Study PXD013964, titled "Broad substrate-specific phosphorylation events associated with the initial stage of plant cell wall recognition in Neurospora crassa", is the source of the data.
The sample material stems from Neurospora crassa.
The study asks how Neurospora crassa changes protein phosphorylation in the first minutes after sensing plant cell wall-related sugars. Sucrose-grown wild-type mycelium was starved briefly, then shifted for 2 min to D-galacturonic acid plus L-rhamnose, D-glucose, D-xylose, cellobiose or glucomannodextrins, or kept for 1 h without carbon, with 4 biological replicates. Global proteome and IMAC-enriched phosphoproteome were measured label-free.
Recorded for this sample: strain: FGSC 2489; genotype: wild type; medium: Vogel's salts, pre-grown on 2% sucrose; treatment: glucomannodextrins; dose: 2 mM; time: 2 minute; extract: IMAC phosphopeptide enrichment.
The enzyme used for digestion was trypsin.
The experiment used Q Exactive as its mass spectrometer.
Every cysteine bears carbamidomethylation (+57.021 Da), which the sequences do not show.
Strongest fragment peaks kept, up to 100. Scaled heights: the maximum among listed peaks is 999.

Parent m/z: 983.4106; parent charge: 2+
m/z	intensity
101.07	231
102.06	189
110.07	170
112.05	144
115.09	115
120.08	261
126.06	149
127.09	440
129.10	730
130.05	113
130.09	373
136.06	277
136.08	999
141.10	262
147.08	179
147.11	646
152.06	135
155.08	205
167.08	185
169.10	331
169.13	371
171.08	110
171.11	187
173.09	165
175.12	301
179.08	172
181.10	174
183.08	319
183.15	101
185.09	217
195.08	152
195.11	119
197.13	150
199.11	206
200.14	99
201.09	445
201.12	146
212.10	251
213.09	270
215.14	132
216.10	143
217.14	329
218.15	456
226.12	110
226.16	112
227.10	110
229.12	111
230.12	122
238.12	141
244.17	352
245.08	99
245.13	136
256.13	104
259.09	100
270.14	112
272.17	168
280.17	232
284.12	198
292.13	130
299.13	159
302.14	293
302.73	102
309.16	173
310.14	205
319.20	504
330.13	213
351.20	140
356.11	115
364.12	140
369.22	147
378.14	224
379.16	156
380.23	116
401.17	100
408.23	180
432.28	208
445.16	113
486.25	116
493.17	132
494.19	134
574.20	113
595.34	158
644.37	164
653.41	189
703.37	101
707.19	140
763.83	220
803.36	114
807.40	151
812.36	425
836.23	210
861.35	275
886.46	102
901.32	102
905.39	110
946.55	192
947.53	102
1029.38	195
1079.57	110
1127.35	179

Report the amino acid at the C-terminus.
K, that is, lysine.

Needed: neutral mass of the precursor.
In daltons, 1964.807, from (m/z − 1.00728) × 2.

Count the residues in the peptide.
It has 16 residues.

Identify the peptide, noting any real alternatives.
IMPPDS(+79.97)DDEYQYLTAK - very strong, 99%

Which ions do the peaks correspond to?
101.07: Q immonium; 102.06: E immonium; 129.10: y1-H2O+; 130.09: y1-NH3+; 136.08: Y immonium; 147.11: y1+; 200.14: y2-H2O+; 201.12: y2-NH3+; 217.14: a2+; 218.15: y2+; 245.13: b2+; 310.14: int(PPD); 319.20: y3+; 432.28: y4+; 595.34: y5+; 707.19: int(PPDS(+79.97)DD); 763.83: y13-H3PO4++; 812.36: y14-H3PO4++; 861.35: y14++; 886.46: y7+

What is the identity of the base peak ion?
The peak at m/z 136.08 is assigned to Y immonium, which represents the immonium ion of tyrosine.

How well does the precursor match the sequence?
The calculated m/z is 983.4130, so the error is -2.5 ppm.

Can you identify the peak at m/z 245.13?
The peak at m/z 245.13 belongs to b2+, i.e. the first 2 residues (IM), charge 1+.